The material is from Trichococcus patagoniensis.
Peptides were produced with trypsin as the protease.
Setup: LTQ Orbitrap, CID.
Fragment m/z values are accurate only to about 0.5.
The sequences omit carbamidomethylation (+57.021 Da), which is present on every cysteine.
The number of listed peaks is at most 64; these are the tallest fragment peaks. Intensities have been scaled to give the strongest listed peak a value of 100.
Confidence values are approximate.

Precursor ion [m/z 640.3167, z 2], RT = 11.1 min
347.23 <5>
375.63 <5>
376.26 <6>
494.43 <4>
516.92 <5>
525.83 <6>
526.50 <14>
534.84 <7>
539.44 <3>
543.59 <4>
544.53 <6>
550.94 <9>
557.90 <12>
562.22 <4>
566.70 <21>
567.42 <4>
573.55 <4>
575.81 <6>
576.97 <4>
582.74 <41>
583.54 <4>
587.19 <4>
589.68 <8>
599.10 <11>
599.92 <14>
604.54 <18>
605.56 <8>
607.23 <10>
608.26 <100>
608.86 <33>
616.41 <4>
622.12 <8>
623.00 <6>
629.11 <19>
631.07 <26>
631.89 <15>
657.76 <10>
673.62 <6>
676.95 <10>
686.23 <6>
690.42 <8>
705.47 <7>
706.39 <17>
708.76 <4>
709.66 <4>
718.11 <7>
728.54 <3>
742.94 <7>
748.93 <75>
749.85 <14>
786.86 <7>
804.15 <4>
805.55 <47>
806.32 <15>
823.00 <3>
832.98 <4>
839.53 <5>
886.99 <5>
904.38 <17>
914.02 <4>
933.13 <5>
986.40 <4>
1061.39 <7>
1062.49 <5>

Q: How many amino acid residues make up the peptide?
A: Residue count: 11.

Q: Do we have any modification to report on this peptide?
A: Yes. The peptide carries the following: oxidation on M3.

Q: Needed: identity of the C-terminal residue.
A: E, that is, glutamate.

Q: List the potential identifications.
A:
- DLM[Oxidation]VDQSKKAE, probability 99%

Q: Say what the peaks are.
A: y3 = 347.23, b3 = 376.26, y9++ = 526.50, y5-H2O = 544.53, y10++ = 582.74, y7 = 805.55, y8 = 904.38